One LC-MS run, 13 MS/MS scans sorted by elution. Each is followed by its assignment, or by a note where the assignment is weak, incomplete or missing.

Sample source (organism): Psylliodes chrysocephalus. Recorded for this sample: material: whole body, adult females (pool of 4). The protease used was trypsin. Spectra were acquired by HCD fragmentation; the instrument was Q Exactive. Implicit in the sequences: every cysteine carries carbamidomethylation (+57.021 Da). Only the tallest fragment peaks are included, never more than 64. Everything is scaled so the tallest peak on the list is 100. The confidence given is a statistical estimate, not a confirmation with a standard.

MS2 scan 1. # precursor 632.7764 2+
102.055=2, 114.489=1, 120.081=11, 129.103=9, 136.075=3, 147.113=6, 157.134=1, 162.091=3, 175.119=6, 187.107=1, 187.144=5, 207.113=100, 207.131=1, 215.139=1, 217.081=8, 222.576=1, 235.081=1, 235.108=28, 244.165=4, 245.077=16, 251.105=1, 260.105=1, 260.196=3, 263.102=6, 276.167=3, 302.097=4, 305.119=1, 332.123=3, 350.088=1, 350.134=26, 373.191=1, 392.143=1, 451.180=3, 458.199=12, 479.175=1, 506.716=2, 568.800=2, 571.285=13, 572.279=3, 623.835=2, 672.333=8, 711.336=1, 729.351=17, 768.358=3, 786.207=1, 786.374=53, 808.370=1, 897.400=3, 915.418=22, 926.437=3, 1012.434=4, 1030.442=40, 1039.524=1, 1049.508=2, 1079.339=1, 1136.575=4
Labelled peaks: immonium E 102.06, immonium F 120.08, y1 175.12, int TI-CO 187.14, a2 207.11, int TI 215.14, int DE-CO 217.08, b2 235.11, int DE 245.08, int FD 263.10, int DEG 302.10, b3-H2O 332.12, b3 350.13, int FDE 392.14, a4 451.18, y4 458.20, b4 479.18, y10-H2O++ 506.72, y5 571.29, y6 672.33, y7-H2O 711.34, y7 729.35, y8-H2O 768.36, y8 786.37, y9-H2O 897.40, y9 915.42, y10-H2O 1012.43, y10 1030.44
Top hit: SFDEGGTID[-18.0106]GER (confidence 75%); SFDEGGTIDGE[-18.0106]R (confidence 15%)

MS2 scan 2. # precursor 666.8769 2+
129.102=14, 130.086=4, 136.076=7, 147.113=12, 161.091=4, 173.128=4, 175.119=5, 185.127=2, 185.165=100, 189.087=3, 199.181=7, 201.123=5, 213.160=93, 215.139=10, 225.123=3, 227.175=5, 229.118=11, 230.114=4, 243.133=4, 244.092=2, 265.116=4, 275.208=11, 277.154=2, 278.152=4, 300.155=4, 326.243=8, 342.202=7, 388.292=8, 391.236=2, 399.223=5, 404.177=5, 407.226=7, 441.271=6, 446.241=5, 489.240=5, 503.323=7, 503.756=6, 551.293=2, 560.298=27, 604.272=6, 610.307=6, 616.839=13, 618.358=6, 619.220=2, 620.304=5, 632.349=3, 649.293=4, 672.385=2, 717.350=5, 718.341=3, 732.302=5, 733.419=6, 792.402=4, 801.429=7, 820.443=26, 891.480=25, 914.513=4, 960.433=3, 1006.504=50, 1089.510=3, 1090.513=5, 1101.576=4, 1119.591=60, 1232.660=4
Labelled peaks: y1-H2O 129.10, y1-NH3 130.09, y1 147.11, int ST-CO 161.09, a2 185.17, int ST 189.09, int LL-CO 199.18, int LD-CO 201.12, b2 213.16, int LL 227.18, int LD 229.12, y2 275.21, int LDA 300.16, b3 326.24, int LLD 342.20, y3 388.29, b4 441.27, y8++ 446.24, y4 503.32, y9++ 503.76, y10-H2O++ 551.29, y10++ 560.30, y11++ 616.84, y7 820.44, y8 891.48, y9 1006.50, y10-H2O 1101.58, y10 1119.59
Top hit: VLLDASTEDIKK at M+1 (confidence 99%)
Molecular formula: C58H102N14O21 | Cleavages seen: 9 of 11 | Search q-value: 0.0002

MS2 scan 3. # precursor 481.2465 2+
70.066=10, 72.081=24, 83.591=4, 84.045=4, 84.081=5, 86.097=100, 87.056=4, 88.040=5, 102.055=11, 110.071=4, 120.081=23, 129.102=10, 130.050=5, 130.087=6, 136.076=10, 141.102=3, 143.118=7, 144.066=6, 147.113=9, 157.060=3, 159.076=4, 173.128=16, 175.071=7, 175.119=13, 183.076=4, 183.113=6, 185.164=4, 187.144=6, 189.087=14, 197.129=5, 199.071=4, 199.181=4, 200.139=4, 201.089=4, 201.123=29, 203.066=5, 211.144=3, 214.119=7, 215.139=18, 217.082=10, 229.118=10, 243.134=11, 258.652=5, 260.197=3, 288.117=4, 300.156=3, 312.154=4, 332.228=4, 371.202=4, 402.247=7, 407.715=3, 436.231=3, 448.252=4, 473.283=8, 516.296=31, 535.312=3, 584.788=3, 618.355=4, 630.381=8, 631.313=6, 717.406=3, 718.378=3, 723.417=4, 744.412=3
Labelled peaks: immonium P 70.07, immonium L/I 86.10, a1 88.04, y1 175.12, a2 189.09, b2-H2O 199.07, b2 217.08, y4++ 258.65, b3-H2O 312.15, y4 516.30, y6 744.41
Top hit: DTLDPIMR at M+1 (confidence 90%)
Molecular formula: C40H69N11O14S | Cleavages seen: 3 of 7 | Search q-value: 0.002

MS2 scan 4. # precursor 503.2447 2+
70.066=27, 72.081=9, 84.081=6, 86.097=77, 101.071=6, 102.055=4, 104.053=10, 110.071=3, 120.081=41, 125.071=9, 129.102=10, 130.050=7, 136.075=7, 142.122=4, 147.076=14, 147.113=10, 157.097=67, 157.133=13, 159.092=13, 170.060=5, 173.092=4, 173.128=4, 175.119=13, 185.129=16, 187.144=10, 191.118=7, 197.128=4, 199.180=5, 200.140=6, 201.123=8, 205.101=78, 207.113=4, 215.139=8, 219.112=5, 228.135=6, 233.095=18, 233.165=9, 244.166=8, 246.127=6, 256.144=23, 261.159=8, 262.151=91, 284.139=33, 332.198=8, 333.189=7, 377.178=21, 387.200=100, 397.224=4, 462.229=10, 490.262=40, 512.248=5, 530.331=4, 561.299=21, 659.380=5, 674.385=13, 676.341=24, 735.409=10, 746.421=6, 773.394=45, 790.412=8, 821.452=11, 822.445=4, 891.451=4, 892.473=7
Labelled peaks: immonium P 70.07, immonium L/I 86.10, immonium M 104.05, immonium W 159.09, y1 175.12, a2 205.10, b2 233.10, int PW-CO 256.14, y2 262.15, int PW 284.14, y3 377.18, y6++ 387.20, int PWL 397.22, y4 490.26, int PWLN[+0.9840] 512.25, y5 676.34, y6 773.39
Top hit: TMPWLN[+0.9840]SR (confidence 99%)
Molecular formula: C44H68N12O13S | Cleavages seen: 6 of 7 | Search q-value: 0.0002

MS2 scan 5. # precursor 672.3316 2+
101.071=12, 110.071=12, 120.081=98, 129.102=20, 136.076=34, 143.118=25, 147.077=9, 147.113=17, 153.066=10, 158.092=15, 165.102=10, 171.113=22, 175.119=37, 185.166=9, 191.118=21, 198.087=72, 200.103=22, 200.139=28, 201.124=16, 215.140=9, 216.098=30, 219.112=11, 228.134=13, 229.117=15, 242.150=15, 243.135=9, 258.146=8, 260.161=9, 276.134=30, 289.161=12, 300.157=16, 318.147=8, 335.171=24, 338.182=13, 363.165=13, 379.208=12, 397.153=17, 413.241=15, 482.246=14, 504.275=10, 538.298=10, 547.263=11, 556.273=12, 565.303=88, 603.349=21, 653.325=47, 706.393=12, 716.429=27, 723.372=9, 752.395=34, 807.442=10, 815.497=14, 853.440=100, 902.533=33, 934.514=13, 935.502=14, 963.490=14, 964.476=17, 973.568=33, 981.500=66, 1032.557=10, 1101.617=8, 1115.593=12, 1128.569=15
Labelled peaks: immonium Q 101.07, immonium F 120.08, immonium Y 136.08, y1-NH3 158.09, y1 175.12, int AF-CO 191.12, b3-H2O 198.09, int TV 201.12, b3 216.10, int AF 219.11, int FQ 276.13, a4 335.17, y2 338.18, b4 363.17, y8-H2O++ 482.25, y4 538.30, y9-NH3++ 556.27, y5 653.33, y6 752.40, y7 853.44, y8-H2O 963.49, y8-NH3 964.48, y8 981.50, y9 1128.57
Top hit: GSAFQTVS[+27.9949]SLYR (confidence 85%)
Molecular formula: C59H90N16O20 | Cleavages seen: 8 of 11 | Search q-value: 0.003

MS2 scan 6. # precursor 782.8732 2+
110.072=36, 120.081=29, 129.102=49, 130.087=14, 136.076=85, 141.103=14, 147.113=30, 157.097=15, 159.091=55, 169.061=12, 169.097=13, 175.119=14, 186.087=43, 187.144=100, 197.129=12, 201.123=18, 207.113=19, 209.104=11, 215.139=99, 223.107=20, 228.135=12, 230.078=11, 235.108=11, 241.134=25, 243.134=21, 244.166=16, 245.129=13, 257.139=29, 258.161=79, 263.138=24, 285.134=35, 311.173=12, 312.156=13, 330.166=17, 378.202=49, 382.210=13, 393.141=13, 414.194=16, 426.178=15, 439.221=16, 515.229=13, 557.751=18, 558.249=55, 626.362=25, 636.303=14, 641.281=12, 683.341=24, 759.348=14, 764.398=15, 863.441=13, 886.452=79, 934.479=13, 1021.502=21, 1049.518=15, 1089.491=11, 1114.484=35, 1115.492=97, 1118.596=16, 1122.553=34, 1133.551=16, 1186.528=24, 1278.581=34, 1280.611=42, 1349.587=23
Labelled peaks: y1-H2O 129.10, y1-NH3 130.09, immonium Y 136.08, y1 147.11, immonium W 159.09, a2 258.16, int NDY 393.14, b4 515.23, int PGLDEE 641.28, y8 886.45, y9 1049.52, y11 1278.58
Top hit: WVNDYPGLDEEVK at M+1 (confidence 70%)

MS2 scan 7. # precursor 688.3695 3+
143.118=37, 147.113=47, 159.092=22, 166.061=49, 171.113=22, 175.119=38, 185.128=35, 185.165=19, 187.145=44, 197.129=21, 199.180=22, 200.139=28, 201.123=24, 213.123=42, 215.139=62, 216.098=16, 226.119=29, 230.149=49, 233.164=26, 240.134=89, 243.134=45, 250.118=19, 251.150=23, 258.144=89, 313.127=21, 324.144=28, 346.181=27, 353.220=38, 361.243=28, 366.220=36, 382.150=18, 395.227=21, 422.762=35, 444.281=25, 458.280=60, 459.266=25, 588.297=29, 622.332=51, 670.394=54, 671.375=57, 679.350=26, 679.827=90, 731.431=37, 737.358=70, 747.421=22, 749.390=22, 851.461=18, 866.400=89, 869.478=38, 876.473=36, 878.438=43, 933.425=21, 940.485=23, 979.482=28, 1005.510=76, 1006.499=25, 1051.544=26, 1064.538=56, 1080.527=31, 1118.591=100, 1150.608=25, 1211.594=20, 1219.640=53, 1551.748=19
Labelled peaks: y1 175.12, y3 346.18, y4 459.27, y10-H2O++ 588.30, y5 622.33, b7 671.38, y6 737.36, b9-H2O 851.46, y7 866.40, b9 869.48, y8 979.48, y9 1080.53
Top hit: SSTKPVAPTLTLEDYLNGR at M+1 (confidence 99%)
Molecular formula: C90H148N24O31 | Cleavages seen: 10 of 18 | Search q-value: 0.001

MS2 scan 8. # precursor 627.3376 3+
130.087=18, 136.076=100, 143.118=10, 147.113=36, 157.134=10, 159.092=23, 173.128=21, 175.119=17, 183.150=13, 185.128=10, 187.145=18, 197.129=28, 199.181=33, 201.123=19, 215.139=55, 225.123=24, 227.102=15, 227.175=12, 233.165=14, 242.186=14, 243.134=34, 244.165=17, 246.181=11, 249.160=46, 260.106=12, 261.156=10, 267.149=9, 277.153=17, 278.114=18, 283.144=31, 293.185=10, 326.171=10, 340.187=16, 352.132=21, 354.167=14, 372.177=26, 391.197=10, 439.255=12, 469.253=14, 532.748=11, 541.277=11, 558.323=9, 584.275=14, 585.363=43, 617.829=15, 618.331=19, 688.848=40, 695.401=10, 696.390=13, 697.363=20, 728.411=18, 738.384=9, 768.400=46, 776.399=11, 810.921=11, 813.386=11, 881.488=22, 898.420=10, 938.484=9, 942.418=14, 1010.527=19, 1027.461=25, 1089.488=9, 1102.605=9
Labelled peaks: y1-NH3 130.09, y1 147.11, immonium W 159.09, y2-H2O 242.19, b2 260.11, y12++ 695.40, y6 728.41
Top hit: VCTELALINHPAWNLK at M+1 (confidence 45%)

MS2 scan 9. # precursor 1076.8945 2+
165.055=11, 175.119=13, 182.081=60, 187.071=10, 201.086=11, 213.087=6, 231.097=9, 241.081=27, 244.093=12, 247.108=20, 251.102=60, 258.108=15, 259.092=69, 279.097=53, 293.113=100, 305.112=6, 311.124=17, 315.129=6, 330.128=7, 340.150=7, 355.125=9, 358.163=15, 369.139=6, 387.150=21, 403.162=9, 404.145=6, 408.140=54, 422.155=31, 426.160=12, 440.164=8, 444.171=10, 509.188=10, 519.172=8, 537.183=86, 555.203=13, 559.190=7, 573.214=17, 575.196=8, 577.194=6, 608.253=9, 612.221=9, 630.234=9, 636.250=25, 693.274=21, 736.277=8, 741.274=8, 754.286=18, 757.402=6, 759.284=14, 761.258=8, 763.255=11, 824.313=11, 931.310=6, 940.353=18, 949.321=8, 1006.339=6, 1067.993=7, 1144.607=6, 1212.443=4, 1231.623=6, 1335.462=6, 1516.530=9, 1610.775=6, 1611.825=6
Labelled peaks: y1 182.08, int GE 187.07, int AE 201.09, int EE-CO 231.10, int EE-H2O 241.08, int GEG 244.09, a2 251.10, int EGA 258.11, int EE 259.09, b2 279.10, y2-H2O 293.11, y2 311.12, int GEGA 315.13, int AEE 330.13, int EEV-H2O 340.15, int EEV 358.16, int EGAE 387.15, int VGMD 403.16, b3 408.14, y3-H2O 422.16, y3 440.16, a4 509.19, b4-H2O 519.17, b4 537.18, a5 608.25, b5 636.25, b6 693.27, y7-H2O 736.28, y7 754.29, b7 824.31, y9 940.35, b11 1212.44, y15 1516.53
Top hit: DYEEVGMDSGEGEGEGAEEY at M+1 (confidence 99%)
Molecular formula: C87H122N20O42S | Cleavages seen: 11 of 19 | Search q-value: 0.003

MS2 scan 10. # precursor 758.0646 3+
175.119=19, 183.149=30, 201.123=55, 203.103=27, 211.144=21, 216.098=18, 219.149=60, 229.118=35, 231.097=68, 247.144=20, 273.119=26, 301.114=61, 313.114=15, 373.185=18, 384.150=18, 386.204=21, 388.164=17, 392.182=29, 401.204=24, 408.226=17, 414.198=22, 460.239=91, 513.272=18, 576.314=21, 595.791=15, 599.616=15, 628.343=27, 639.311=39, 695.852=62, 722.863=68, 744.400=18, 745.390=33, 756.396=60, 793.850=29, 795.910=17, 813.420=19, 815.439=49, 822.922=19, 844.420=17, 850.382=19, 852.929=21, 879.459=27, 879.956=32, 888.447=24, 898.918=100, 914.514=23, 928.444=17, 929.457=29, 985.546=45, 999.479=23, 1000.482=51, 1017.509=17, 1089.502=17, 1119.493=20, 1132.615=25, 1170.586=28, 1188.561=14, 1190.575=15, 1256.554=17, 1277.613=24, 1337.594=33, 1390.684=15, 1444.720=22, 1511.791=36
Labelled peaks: a2 219.15, b2 247.14, y13++ 756.40, y9 1089.50, y10 1188.56, y13 1511.79
Top hit: FVQSNALPLLVEFNHDTAQK at M+1 (confidence 60%)

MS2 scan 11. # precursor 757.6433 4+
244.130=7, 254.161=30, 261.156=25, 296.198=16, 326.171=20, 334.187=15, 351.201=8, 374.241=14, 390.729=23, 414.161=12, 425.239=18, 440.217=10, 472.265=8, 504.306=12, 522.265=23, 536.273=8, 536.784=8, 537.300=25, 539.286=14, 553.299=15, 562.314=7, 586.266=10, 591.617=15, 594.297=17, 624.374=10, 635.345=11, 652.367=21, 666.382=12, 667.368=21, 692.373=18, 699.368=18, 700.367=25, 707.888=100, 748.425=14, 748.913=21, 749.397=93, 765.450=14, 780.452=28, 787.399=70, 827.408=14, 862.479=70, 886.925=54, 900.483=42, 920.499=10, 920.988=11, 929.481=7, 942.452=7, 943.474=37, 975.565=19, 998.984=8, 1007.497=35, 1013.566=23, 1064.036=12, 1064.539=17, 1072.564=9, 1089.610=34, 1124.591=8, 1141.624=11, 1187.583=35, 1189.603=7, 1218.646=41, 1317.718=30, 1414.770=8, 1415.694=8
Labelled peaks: y2-NH3 244.13, b2 254.16, y2 261.16, b5++ 334.19, y3 374.24, b6++ 390.73, int YLY 440.22, b7++ 472.27, b4 504.31, b8++ 536.78, y4 537.30, int LYLY 553.30, y9-H2O++ 562.31, int PMKND 586.27, b14+++ 591.62, b9++ 594.30, b5 667.37, y5 700.37, b6 780.45, y6 787.40, b14++ 886.93, y7 900.48, b15++ 943.47, b16-NH3++ 998.98, b16++ 1007.50, y8 1013.57, b17++ 1064.04, b17++ 13C 1064.54, b8 1072.56, y9-NH3 1124.59, y9 1141.62, b9 1187.58
Top hit: RPHLYLYEDPMKNDIQLLSYYINK at M+1 (confidence 99%)
Molecular formula: C140H212N34O39S | Cleavages seen: 16 of 23 | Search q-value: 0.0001

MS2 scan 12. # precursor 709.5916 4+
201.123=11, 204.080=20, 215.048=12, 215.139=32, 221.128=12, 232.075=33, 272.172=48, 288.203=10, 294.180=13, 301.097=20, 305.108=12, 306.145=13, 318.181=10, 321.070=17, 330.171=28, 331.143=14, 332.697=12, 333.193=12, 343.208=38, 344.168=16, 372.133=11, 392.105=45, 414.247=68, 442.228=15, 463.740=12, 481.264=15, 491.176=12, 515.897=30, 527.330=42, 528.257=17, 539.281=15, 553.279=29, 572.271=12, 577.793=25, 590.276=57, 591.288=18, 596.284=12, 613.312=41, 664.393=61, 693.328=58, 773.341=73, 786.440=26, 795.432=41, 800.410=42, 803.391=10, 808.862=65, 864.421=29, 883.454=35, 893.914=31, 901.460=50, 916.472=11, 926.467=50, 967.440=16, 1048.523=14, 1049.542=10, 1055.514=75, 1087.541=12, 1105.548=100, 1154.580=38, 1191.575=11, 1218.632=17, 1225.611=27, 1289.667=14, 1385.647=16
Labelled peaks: int AC-CO 204.08, int LT 215.14, int AC 232.08, y2 272.17, int TFG 306.15, int FGL 318.18, int CC 321.07, int CAV 331.14, y6++ 332.70, y3 343.21, b6++ 344.17, int ACC 392.11, y4 414.25, b8-H2O++ 442.23, y8++ 463.74, int CCAV 491.18, y13+++ 515.90, y5 527.33, y9++ 528.26, b10++ 553.28, b5-H2O 572.27, y10++ 577.79, b5 590.28, y16+++ 596.28, y11++ 613.31, y6 664.39, y12++ 693.33, y13++ 773.34, y7 795.43, b7 800.41, y14++ 808.86, b8-H2O 883.45, y16++ 893.91, b8 901.46, y8 926.47, y17++ 967.44, b9 1048.52, y9 1055.51, b10-H2O 1087.54, b10 1105.55, y10 1154.58, b11 1218.63, y11 1225.61, b12 1289.67, y12 1385.65
Top hit: KGSMWPLTFGLACCAVEMMHIAAPR at M+1 (confidence 99%)
Molecular formula: C124H196N34O32S5 | Cleavages seen: 19 of 24 | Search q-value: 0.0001

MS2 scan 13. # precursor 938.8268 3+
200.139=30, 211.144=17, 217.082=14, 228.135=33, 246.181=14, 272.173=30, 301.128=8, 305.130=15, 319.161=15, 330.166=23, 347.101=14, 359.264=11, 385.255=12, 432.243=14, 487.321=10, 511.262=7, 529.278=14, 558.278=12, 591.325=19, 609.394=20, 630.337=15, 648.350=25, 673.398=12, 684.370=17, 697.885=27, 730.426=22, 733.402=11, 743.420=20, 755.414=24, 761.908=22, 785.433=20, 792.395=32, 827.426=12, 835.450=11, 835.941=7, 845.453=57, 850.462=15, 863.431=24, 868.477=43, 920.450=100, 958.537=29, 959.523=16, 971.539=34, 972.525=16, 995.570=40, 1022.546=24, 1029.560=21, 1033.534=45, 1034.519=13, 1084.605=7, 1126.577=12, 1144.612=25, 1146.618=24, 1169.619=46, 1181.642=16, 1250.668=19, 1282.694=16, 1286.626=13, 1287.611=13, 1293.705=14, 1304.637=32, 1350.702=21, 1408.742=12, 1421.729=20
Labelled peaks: int VAG 228.14, y3 319.16, y4 432.24, b7 785.43, y8 792.40, y9 863.43, y10 920.45, b9 995.57, y11 1033.53, b22++ 1126.58, y12 1146.62, y13 1293.71, y14 1350.70, y15 1421.73
Top hit: VRPTVMTPIW[+15.9949]N[-17.0265]VAGFLLGAGTAMLGDK (confidence 35%)